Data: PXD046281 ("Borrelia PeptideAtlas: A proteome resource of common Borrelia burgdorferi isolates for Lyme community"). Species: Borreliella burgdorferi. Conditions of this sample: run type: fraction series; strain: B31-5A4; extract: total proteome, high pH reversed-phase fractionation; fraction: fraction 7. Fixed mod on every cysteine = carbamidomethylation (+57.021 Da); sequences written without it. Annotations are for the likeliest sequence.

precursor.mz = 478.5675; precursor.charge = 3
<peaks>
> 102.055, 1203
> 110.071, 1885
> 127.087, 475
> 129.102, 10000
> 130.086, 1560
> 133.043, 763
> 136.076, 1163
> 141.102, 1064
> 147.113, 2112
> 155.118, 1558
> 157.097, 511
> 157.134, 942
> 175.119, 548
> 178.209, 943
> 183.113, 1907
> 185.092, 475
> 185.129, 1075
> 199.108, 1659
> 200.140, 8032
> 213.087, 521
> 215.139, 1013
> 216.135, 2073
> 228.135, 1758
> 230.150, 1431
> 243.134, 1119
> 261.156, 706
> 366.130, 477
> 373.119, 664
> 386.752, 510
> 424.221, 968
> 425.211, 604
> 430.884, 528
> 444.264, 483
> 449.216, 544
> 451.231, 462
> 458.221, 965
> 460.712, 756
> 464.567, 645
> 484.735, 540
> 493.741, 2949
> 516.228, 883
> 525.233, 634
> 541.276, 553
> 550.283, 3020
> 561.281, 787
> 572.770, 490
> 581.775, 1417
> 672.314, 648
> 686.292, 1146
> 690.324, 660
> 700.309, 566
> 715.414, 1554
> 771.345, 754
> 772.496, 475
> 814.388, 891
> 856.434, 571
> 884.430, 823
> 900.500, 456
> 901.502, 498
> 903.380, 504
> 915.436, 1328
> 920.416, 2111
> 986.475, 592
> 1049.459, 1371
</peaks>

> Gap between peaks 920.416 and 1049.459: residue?
The spacing of 129.043 matches glutamate (E), whose residue mass is 129.043.

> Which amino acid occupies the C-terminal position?
Lysine (K)

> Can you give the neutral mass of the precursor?
The expression (m/z − 1.00728) × 3 evaluates to 1432.681 Da.

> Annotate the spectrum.
102.055 (immonium E), 110.071 (immonium H), 129.102 (y1-H2O), 130.086 (y1-NH3), 136.076 (immonium Y), 147.113 (y1), 261.156 (y2), 424.221 (y3), 430.884 (y10(3+)), 460.712 (y7(2+)), 516.228 (y8-H2O(2+)), 525.233 (y8(2+)), 561.281 (y4), 572.770 (y9-H2O(2+)), 581.775 (y9(2+)), 672.314 (y5-H2O), 690.324 (y5), 920.416 (y7), 1049.459 (y8)

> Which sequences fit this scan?
1) (+42.01)-TKIETEEHYNK	near certain